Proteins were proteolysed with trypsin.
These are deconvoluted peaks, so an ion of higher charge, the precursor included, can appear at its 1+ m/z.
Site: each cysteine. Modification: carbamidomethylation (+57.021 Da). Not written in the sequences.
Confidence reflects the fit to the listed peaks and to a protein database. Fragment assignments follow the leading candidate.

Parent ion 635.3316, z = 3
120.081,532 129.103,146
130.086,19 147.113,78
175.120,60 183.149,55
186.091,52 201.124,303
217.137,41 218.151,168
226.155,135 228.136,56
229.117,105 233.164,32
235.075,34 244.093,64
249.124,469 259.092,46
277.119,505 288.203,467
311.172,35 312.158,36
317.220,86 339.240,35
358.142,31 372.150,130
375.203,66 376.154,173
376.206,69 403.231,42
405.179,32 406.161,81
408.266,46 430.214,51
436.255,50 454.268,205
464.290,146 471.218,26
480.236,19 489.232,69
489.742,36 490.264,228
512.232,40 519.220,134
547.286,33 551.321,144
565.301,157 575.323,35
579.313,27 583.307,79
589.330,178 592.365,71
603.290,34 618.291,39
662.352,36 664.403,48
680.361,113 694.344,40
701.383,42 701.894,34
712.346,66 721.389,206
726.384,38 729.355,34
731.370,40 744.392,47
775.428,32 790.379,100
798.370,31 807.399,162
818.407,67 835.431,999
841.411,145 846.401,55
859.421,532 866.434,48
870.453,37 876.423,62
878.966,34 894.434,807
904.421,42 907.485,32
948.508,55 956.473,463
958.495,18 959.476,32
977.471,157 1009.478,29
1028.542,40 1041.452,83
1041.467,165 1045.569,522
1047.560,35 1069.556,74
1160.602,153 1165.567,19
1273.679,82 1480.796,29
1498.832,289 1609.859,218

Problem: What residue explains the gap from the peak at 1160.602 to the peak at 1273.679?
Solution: The separation is 113.077, consistent with leucine or isoleucine (L/I) at residue mass 113.084.

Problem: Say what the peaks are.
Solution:
147.11: y1 +K
218.15: y2 +A
317.22: y3 +V
464.29: y4 +F
721.39: y6 +EQ
835.43: y7 +N
948.51: y8 +I
1045.57: y9 +P
1160.60: y10 +D
1273.68: y11 +L
701.38: y12 2+ +K
1498.83: y13 +P
878.97: y15 2+ +EE
277.12: b2 +FE
406.16: b3 +E
744.39: b6 +PKL
859.42: b7 +D
430.21: b7 2+
956.47: b8 +P
1069.56: b9 +I
129.10: y1-H2O
130.09: y1-NH3
201.12: y2-NH3
575.32: y5-NH3
818.41: y7-NH3
1028.54: y9-NH3
1609.86: y14-H2O
870.45: y15-NH3 2+
726.38: b6-H2O
841.41: b7-H2O
583.31: b10-H2O 2+
712.35: b12-NH3 2+
249.12: a2
226.16: internal-PK
228.14: internal-IN
229.12: internal-LD
244.09: internal-NE
259.09: internal-EE
339.24: internal-PKL
372.15: internal-NEQ
375.20: internal-QFV
405.18: internal-EQF
454.27: internal-PKLD
519.22: internal-NEQF
551.32: internal-PKLDP
664.40: internal-PKLDPI
729.36: internal-PINEQF
120.08: Imm-F

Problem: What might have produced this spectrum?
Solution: FEEPKLDPINEQFVAK (secure)

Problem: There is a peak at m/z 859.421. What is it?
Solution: You are looking at b7 at m/z 859.421, which corresponds to the first 7 residues (FEEPKLD), charge 1+.

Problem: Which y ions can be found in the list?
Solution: y1, y2, y3, y4, y6, y7, y8, y9, y10, y11, y12, y13 and y15.

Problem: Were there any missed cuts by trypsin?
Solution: The missed-cleavage count is 1, with no cut after K5.